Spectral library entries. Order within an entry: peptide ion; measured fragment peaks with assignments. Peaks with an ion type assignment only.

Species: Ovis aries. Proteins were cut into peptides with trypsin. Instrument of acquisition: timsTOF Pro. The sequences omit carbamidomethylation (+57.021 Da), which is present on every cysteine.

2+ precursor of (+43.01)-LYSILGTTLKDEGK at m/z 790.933
320.162 [18] b2
346.177 [21] int YSI-H2O
364.186 [9] int YSI
373.205 [8] int LGTT
379.202 [5] a3
387.200 [6] y7-NH3²⁺
389.183 [100] b3-H2O
407.194 [34] b3
474.751 [5] y9²⁺
502.268 [66] b4-H2O
520.278 [26] b4
531.301 [5] y10²⁺
576.297 [19] y5
587.847 [10] y11²⁺
631.356 [21] y12²⁺
631.862 [32] y12²⁺ isotope
633.357 [14] b5
690.382 [24] b6
712.883 [19] y13²⁺
873.466 [7] y8-H2O
948.499 [40] y9
1043.578 [6] y10-H2O
1061.583 [48] y10
1174.663 [5] y11
1244.663 [5] y12-NH3
1261.691 [6] y12
P(correct): 90%